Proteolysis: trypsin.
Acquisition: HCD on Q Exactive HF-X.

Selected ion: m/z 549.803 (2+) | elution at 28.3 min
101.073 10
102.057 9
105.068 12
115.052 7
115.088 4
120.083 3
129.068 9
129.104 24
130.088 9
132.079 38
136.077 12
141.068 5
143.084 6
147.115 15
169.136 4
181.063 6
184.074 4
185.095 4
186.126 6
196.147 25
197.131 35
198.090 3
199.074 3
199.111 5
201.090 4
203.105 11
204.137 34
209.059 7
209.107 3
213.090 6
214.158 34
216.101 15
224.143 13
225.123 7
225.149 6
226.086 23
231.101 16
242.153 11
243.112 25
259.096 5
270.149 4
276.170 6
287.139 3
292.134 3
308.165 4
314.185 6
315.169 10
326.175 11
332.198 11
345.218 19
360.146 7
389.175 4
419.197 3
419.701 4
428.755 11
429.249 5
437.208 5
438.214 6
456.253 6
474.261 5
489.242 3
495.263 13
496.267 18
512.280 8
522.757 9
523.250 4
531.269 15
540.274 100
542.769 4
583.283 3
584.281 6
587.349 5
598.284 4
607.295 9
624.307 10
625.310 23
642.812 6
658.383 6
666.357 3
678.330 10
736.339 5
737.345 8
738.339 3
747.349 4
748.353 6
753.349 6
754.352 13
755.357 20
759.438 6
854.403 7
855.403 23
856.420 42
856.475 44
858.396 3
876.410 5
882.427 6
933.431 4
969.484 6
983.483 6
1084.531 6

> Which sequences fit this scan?
NQPTAIEPTK
Certainty: 99%

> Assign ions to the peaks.
101.07 is Imm-Q, 102.06 is Imm-E, 129.10 is y1-H2O, 130.09 is y1-NH3, 147.12 is y1, 226.09 is b2-NH3, 243.11 is b2, 345.22 is y3, 456.25 is y4-H2O, 474.26 is y4, 587.35 is y5, 658.38 is y6, 759.44 is y7
Likely also present: QLTEEYQGK (2+), giving 204.14 is y2, 242.15 is b2, 332.20 is y3, 495.26 is y4, 624.31 is y5, 753.35 is y6, 854.40 is y7